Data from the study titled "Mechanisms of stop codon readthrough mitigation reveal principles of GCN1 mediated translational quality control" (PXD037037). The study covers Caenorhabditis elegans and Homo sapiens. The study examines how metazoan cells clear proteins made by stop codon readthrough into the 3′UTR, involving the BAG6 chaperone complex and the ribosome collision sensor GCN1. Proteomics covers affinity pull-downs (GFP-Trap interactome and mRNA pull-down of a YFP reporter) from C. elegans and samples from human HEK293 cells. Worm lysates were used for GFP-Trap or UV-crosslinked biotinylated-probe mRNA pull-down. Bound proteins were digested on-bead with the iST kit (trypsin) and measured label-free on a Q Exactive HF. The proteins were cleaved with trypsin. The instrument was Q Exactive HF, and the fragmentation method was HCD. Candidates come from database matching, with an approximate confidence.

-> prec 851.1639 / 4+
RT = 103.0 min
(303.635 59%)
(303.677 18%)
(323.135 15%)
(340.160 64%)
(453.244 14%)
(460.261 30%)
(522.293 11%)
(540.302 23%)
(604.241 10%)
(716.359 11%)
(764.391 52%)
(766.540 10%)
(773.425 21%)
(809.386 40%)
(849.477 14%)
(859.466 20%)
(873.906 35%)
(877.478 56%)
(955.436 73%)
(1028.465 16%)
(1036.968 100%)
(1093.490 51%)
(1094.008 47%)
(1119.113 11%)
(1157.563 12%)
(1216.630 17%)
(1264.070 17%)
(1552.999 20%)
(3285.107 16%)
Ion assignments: y3 (460.26), y6 (773.43), y12^2+ (716.36), y14^2+ (809.39), y15^2+ (873.91), y16^2+ (955.44), y17^2+ (1036.97), b7 (764.39), b8 (877.48), b11 (1216.63), y17-17^2+ (1028.47), b8-18 (859.47), a8 (849.48), int(PNQ) (340.16), int(IPNQ) (453.24), int(PTILD) (540.30)
Match: SHPTILDIPNQLYYEGELQAC[Carbamidomethyl]ADVVDRER
Reliability: probable, 90%
Mass error: -2.7 ppm
Explained intensity: 66%
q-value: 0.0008
Organism: Homo sapiens
Residues the ladder does not order: S1-D7, P9-Q11, G16-E17, L18-D23, V24-D26, R27-R29